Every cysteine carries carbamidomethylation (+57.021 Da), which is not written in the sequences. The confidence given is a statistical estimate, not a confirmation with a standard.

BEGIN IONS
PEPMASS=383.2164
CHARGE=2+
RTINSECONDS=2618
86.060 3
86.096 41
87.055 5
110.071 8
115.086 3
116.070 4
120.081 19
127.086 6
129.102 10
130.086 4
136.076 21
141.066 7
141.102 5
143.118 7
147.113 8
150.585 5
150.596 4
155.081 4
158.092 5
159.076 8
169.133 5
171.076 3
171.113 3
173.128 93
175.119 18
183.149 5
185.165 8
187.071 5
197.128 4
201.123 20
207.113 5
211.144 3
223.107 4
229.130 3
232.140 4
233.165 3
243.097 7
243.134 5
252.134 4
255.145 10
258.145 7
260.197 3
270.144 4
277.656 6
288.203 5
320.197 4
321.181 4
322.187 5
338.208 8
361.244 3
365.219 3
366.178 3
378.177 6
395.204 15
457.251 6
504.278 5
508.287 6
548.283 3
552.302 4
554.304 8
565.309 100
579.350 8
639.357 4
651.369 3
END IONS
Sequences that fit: {"SLGLYGR": "secure, 98%"}
Modifications: none; Calculated mass: 764.4181 Da; Bonds covered: 5 of 6; Taxon: Homo sapiens; Specificity: one end was not made by the enzyme; Residues whose order the peaks leave open: S1-L2
Assignments:
* 86.096 = immonium L/I
* 136.076 = immonium Y
* 143.118 = internal-LG-CO
* 158.092 = y1-NH3
* 171.113 = internal-LG
* 173.128 = a2
* 175.119 = y1
* 201.123 = b2
* 232.140 = y2
* 258.145 = b3
* 378.177 = y3-NH3
* 395.204 = y3
* 508.287 = y4
* 548.283 = y5-NH3
* 565.309 = y5

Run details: The sample analysed here came from Homo sapiens. Cleaved with trypsin. Instrument: Orbitrap Fusion Lumos, HCD.